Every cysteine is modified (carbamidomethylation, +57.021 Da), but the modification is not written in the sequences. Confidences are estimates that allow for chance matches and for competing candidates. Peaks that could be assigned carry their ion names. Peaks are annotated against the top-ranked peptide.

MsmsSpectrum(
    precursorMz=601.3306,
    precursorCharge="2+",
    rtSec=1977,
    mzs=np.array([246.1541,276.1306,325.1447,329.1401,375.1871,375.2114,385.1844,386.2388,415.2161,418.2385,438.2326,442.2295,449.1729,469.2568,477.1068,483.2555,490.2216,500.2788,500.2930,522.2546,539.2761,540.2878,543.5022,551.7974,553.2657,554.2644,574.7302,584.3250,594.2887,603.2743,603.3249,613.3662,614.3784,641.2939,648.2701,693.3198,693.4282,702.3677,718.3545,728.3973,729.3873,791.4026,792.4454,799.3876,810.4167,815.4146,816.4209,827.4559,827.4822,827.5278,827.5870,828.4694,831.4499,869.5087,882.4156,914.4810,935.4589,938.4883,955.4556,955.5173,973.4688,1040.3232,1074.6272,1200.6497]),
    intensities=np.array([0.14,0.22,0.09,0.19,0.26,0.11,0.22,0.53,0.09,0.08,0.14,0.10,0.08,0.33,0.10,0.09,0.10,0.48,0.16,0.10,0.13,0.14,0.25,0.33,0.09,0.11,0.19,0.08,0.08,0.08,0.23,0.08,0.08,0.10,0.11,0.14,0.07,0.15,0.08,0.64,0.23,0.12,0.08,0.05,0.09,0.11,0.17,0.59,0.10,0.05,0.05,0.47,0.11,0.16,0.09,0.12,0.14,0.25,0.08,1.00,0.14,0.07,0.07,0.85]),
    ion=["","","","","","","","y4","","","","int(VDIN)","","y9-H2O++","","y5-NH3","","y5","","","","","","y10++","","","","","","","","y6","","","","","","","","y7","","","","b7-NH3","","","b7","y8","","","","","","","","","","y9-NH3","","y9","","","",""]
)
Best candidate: VFQVDINPAAK
Match confidence: very strong
Molecular formula: C55H88N14O16
Mass error: -3.0 ppm
Explained intensity: 39%
Cleavages seen: 7 of 10
Protein match: Serine acetyltransferase (CCNA_02734, A0A0H3CBB9)
Protein's organism: Caulobacter vibrioides
Observed mass: 1200.647 Da
Termini: one end was not made by the enzyme
Order taken from the database: P8-K11

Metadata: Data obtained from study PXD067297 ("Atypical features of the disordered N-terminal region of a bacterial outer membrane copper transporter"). The sample was sourced from Caulobacter vibrioides NA1000. Experimental condition: strain: NA1000; medium: PYE. Enzymatic digestion was performed using trypsin. MS/MS acquired on timsTOF Pro.